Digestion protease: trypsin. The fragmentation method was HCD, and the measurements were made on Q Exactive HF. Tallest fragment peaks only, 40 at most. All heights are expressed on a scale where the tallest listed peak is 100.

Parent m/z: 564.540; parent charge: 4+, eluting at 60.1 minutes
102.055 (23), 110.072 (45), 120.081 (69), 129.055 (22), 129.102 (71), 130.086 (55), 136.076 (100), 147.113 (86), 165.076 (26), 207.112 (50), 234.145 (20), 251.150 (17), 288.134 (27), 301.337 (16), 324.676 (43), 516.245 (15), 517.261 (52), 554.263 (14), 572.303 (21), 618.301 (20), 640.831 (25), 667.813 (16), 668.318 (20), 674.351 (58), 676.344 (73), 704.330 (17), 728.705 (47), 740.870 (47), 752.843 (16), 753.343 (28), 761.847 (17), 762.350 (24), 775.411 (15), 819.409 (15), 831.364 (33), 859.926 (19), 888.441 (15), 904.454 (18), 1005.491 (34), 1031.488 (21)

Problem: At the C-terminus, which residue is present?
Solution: K = lysine.

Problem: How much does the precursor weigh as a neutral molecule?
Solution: Neutral mass = 4 × (m/z − 1.00728) = 2254.131 Da.

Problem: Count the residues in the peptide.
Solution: It contains 20 residues.

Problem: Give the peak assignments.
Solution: 147.113 = y1 +K | 572.303 = y10(2+) | 640.831 = y11(2+) +H | 740.870 = y13(2+) +EA | 674.351 = y18(3+) | 728.705 = y19(3+) +Y | 676.344 = b6 | 775.411 = b7 +V | 904.454 = b8 +E | 859.926 = b15(2+) | 1005.491 = b18(2+) +YAG | 129.102 = y1-H2O | 130.086 = y1-NH3 | 207.112 = a2 | 102.055 = imm. E | 110.072 = imm. H | 136.076 = imm. Y

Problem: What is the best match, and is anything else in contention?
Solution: AYGRDIVEAHYRACLYAGVK
Estimated probability: 99%
Alternative assignments: none

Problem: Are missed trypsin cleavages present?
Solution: The number of missed sites is 2: after R4 and R12.

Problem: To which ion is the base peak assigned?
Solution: It is imm. Y at m/z 136.076: the immonium ion of tyrosine.